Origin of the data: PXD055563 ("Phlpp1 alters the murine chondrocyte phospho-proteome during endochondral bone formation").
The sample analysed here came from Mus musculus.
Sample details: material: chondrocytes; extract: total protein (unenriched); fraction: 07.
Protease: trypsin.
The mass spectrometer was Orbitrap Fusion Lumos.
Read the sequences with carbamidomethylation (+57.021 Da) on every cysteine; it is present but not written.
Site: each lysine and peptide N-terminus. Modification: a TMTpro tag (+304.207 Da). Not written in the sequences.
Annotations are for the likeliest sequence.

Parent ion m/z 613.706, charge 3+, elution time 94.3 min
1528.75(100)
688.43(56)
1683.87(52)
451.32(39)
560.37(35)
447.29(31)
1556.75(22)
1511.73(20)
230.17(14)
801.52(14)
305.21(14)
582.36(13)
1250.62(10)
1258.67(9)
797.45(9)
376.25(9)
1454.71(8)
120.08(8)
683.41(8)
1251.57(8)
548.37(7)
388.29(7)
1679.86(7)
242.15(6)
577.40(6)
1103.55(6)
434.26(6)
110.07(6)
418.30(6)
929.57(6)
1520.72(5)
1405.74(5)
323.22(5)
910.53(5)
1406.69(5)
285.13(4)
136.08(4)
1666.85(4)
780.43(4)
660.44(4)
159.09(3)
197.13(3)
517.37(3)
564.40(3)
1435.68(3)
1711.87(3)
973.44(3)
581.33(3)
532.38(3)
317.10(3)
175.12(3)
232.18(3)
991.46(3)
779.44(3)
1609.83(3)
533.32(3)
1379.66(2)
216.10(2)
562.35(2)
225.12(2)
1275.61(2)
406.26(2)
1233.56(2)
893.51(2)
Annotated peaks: tag ion 305.21; b(1) 376.25; b(2) 447.29; y(1) 451.32; a(3) 532.38; b(3) 560.37; y(2) 582.36; a(4) 660.44; y(3) 683.41; b(4) 688.43; y(4)-H2O 779.44; y(4)-NH3 780.43; y(4) 797.45; b(5) 801.52; y(5)-NH3 893.51; y(5) 910.53; b(6) 929.57
Likeliest peptide: AALQLQLNTMK
Confidence in the match: 0.99
Theoretical neutral mass: 1838.0945 Da; Cleavages seen: 10 of 10; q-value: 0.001